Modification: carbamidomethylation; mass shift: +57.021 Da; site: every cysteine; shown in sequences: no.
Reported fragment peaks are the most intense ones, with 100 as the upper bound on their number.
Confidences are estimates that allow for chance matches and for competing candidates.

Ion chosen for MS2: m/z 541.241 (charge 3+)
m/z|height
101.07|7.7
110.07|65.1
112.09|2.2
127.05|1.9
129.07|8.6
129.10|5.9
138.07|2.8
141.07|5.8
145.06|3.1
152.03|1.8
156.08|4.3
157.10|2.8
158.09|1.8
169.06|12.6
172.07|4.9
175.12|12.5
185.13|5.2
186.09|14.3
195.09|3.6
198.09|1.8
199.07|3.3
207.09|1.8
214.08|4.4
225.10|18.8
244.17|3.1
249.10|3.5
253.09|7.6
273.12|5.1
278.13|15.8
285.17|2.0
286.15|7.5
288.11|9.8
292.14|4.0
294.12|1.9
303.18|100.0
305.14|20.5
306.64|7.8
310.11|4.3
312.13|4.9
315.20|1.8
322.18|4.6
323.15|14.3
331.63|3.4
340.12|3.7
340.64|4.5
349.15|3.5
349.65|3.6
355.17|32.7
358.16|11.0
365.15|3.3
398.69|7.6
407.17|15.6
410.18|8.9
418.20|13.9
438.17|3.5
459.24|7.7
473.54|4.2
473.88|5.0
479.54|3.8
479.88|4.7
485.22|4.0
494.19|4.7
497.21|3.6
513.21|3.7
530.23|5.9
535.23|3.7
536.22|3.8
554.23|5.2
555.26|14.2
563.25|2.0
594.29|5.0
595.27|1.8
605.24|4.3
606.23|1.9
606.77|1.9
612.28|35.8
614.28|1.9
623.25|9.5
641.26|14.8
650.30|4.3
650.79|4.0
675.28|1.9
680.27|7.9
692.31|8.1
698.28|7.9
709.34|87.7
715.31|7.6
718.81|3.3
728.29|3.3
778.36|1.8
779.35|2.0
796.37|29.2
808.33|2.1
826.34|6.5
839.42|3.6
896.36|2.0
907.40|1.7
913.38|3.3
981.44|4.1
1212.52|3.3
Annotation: y4 (418.20) | y5 (555.26) | y5^2+ (278.13) | y6 (612.28) | y6^2+ (306.64) | y7 (709.34) | y7^2+ (355.17) | y8 (796.37) | y8^2+ (398.69) | y10 (981.44) | y12^2+ (563.25) | y13 (1212.52) | y13^2+ (606.77) | y14^2+ (650.30) | y15^2+ (718.81) | y15^3+ (479.54) | b2 (186.09) | b3 (323.15) | b4 (410.18) | b5 (497.21) | b6 (554.23) | b7 (641.26) | b8 (698.28) | b8^2+ (349.65) | b9 (826.34) | b10 (913.38) | y6-17 (595.27) | y7-17 (692.31) | y8-18 (778.36) | y8-17 (779.35) | y9-17 (907.40) | b2-17 (169.06) | b3-18 (305.14) | b6-18 (536.22) | b7-18 (623.25) | b7-18^2+ (312.13) | b8-18 (680.27) | b8-18^2+ (340.64) | b9-18 (808.33) | b10-17 (896.36) | a2 (158.09) | precursor-18^3+ (535.23) | internal SG-18 (127.05) | internal SG (145.06) | internal GH (195.09) | internal HS-18 (207.09) | internal HS (225.10) | internal SGQ (273.12) | internal Q(deam)R (286.15) | internal PGH (292.14) | imm. Q (101.07) | imm. H (110.07) | imm. R-17 (112.09)
First choice: GQHSSGSGQSPGHGQ(deam)RG, probability 99%
Modifications: deamidation on Q15; Molecular formula: C62H96N26O26; Protein's organism: Homo sapiens; Stretches of unproven order: G1-Q2, G14-G17

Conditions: Sample source (organism): Homo sapiens. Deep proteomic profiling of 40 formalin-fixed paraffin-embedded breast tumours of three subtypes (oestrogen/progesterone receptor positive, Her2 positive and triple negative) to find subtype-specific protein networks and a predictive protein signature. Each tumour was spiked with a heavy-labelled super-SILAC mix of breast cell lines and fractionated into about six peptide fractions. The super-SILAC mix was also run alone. Conditions of this sample: material: breast tumour tissue (FFPE) spiked with super-SILAC mix. Peptide fragmentation: HCD.